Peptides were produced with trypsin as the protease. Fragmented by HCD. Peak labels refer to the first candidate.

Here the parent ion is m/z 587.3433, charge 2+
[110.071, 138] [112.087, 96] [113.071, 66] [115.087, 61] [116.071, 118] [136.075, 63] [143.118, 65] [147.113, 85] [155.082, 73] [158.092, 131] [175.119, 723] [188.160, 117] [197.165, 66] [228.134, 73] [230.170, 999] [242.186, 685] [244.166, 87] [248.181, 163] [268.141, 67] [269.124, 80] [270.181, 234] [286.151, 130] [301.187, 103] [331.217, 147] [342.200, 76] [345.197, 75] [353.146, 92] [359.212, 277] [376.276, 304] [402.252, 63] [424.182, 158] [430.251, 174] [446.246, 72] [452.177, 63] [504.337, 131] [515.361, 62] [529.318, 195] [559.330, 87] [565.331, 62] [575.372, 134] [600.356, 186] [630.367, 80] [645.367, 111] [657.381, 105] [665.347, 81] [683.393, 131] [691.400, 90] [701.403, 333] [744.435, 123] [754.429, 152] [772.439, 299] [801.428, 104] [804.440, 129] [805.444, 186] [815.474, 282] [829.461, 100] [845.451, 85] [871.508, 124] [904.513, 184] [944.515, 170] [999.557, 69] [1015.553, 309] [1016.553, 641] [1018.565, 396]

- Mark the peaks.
  230.170 is tag ion, 175.119 is y1+, 701.403 is b5+, 772.439 is b6+, 815.474 is y8+, 359.212 is b1+, 529.318 is b3+, 600.356 is b4+, 430.251 is b2+, 754.429 is b6-H2O+, 331.217 is a1+, 158.092 is y1-NH3+, 683.393 is b5-H2O+, 286.151 is y2-NH3+, 871.508 is b7+, 744.435 is y7+, 645.367 is y6+, 112.087 is imm(R-NH3), 999.557 is b8+

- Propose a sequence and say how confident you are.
  (+229.16)-EAVATAVQR (0.99)